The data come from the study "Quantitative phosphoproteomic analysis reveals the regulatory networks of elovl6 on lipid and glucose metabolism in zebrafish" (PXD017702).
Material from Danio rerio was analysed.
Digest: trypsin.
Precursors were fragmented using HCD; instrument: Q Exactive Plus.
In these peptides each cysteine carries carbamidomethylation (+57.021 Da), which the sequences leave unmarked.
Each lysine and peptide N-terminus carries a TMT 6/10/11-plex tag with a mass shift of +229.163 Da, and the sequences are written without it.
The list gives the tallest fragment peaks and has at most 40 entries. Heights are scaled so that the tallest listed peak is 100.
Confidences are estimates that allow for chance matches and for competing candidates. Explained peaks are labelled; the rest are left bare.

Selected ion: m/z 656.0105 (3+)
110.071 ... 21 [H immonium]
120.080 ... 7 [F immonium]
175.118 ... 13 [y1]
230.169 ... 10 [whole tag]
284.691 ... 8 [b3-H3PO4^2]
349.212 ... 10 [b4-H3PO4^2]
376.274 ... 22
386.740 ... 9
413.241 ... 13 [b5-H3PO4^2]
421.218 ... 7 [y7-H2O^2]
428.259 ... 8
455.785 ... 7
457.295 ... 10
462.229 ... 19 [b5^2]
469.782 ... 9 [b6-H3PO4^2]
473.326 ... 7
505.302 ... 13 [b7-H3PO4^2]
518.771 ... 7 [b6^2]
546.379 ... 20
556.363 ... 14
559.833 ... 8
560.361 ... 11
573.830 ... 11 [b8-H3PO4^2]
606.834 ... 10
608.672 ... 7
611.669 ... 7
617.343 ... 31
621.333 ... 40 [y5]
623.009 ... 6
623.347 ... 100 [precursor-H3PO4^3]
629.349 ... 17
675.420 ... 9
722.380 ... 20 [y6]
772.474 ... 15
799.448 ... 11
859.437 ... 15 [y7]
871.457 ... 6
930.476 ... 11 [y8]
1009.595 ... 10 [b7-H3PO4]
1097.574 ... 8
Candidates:
#1 RLS(ph)EQLAHTPTTFR (99%)
Mass error: +3.1 ppm
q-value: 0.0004
From protein: Phosphatidylinositol 4-kinase beta (pi4kb, Q49GP3)
Residues: 528-541
Protein's organism: Danio rerio
Residues whose order the peaks leave open: R1-Q5, P10-F13